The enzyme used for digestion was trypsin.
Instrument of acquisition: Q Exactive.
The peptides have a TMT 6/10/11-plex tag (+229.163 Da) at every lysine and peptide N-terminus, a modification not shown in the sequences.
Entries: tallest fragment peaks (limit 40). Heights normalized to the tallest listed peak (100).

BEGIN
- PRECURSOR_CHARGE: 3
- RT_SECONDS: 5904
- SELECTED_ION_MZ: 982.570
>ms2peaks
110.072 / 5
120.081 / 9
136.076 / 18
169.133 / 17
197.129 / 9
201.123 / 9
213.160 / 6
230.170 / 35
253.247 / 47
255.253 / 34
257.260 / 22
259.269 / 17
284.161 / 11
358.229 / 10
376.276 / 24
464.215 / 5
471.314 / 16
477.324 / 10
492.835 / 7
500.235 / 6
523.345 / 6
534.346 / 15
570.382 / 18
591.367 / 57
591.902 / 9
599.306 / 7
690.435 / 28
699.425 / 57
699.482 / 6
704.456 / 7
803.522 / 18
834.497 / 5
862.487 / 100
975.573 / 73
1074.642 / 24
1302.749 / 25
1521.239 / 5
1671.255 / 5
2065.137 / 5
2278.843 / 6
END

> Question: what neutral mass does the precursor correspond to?
Taking the proton mass 1.00728 off the m/z and then multiplying by 3 gives 2944.688 Da.

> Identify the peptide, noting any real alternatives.
QLVEYIVLDIEPVSSEVIVGGTK (confidence 0.99)

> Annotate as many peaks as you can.
136.08 is imm. Y, 169.13 is int. PV-CO, 197.13 is int. PV, 213.16 is int. LV, 230.17 is cleaved tag, 284.16 is int. PVS, 358.23 is b1+, 376.28 is y1+, 471.31 is b2+, 477.32 is y2+, 500.24 is int. PVSSE, 534.35 is y3+, 570.38 is b3+, 591.37 is y4+, 599.31 is int. PVSSEV, 690.44 is y5+, 699.43 is b4+, 803.52 is y6+, 834.50 is a5+, 862.49 is b5+, 975.57 is b6+, 1074.64 is b7+, 1302.75 is b9+

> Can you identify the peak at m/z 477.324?
m/z 477.324 is identified as y2+, representing the last 2 residues (TK), charge 1+.

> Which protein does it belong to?
60S ribosomal export protein NMD3 (KIW84_053505, A0A9D5AGB4, Pisum sativum), residues 317 to 339.

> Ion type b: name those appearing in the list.
b1, b2, b3, b4, b5, b6, b7 and b9.